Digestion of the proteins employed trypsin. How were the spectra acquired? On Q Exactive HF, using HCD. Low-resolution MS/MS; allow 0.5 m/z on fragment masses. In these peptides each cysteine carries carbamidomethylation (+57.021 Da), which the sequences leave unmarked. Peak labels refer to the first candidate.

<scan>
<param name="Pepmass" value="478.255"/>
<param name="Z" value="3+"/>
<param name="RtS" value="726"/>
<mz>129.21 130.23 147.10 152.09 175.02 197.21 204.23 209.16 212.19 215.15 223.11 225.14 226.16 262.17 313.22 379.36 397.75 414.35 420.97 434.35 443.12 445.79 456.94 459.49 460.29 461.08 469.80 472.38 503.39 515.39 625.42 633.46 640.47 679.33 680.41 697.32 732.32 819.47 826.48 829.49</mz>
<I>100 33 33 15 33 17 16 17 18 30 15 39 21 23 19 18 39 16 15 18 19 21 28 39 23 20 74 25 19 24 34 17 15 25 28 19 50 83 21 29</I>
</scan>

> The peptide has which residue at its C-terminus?
It is lysine (K).

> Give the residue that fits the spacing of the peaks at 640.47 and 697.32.
A residue mass of 57.02, that of glycine (G), matches the observed gap of 56.85.

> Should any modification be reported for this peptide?
No reportable modification.

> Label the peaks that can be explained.
147.10 (y1 +K); 262.17 (y2 +D); 503.39 (y4 +IQ); 640.47 (y5 +H); 697.32 (y6 +G); 826.48 (y7 +E); 129.21 (y1-H2O); 225.14 (b2-H2O); 456.94 (b8-H2O++); 215.15 (a2); 472.38 (p-H2O+++)

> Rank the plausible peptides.
1. ELHKVEGHIQDK (confident, 99%)